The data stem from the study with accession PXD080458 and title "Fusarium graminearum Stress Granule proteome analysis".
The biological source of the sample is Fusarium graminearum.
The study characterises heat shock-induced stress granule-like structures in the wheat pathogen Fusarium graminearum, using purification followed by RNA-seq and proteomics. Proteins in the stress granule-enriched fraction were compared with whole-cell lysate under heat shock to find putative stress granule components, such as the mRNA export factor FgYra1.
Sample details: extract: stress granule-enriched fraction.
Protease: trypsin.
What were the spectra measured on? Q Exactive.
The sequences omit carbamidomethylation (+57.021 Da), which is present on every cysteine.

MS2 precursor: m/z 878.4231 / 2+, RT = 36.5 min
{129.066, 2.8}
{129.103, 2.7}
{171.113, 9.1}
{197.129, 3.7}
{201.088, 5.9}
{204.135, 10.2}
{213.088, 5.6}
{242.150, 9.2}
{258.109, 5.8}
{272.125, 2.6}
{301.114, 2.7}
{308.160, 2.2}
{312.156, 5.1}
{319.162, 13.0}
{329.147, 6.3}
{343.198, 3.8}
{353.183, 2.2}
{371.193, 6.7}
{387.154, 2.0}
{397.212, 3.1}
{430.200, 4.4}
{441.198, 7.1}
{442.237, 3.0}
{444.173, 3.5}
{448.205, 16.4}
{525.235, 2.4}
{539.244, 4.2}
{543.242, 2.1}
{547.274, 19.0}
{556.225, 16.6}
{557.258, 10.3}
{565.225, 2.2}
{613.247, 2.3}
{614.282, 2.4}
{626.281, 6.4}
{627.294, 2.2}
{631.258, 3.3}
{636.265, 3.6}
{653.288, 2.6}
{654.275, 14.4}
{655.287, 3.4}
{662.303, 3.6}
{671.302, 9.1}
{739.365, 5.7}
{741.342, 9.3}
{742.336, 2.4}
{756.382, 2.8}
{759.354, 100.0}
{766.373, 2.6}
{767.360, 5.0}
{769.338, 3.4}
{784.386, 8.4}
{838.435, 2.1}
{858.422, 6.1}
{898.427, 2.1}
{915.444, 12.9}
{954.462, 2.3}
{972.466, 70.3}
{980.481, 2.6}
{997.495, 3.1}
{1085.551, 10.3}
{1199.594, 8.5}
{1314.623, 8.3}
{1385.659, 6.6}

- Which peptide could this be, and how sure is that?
  - LGAEADNIGGVPDVEDGK, 0.99

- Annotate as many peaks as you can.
    129.07 internal GA
  129.10 y1-H2O
  171.11 b2
  197.13 internal VP
  201.09 internal AE
  204.14 y2
  213.09 internal PD
  242.15 b3
  258.11 internal GAE
  272.13 internal AEA
  301.11 internal ADN
  312.16 internal VPD
  319.16 y3
  329.15 internal GAEA
  343.20 a4
  353.18 b4-H2O
  371.19 b4
  387.15 internal AEAD
  441.20 internal PDVE
  448.21 y4
  539.24 b6-H2O
  547.27 y5
  556.23 internal PDVED
  557.26 b6
  613.25 internal PDVEDG
  653.29 b7-H2O
  654.28 b7-NH3
  662.30 y6
  671.30 b7
  741.34 y7-H2O
  759.35 y7
  766.37 b8-H2O
  767.36 b8-NH3
  784.39 b8
  858.42 y8
  898.43 b10
  915.44 y9
  954.46 y10-H2O
  972.47 y10
  997.50 b11
  1085.55 y11
  1199.59 y12
  1314.62 y13
  1385.66 y14